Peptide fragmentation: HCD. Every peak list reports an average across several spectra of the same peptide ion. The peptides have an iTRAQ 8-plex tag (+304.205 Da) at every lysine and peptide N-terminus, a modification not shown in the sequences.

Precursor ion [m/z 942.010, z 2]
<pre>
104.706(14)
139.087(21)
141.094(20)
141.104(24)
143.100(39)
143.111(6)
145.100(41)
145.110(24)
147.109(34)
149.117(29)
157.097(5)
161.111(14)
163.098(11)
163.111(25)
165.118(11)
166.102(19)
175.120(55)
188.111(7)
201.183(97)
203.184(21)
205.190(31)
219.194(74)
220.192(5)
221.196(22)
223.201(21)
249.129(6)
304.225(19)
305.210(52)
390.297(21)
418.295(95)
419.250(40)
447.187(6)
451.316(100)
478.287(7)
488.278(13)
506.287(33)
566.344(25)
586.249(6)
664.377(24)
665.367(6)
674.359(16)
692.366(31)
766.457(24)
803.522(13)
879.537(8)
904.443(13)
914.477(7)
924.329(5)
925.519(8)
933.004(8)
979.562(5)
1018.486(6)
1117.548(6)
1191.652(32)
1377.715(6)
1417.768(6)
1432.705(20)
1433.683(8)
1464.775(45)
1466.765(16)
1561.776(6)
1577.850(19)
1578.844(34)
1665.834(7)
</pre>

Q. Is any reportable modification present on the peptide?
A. No, none.

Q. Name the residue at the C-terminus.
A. K, that is, lysine.

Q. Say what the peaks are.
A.
| m/z | ion |
|---|---|
| 451.32 | y1 +K |
| 566.34 | y2 +D |
| 766.46 | y4 +SL |
| 979.56 | y6 +NV |
| 1191.65 | y8 +PD |
| 1377.72 | y9 +W |
| 1464.78 | y10 +S |
| 419.25 | b1 +N |
| 506.29 | b2 +S |
| 692.37 | b3 +W |
| 904.44 | b5 +PD |
| 1018.49 | b6 +N |
| 1117.55 | b7 +V |
| 1432.71 | b10 +SLD |
| 488.28 | b2-H2O |
| 674.36 | b3-H2O |
| 478.29 | a2 |
| 664.38 | a3 |
| 933.00 | precursor-H2O^2 |
| 305.21 | whole tag |

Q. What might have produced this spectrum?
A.
  NSWPDNVSLDK - 99%

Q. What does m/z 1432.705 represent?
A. Ion b10 is the peak at m/z 1432.705: the first 10 residues (NSWPDNVSLD), charge 1+.

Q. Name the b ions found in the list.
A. b1, b2, b3, b5, b6, b7 and b10.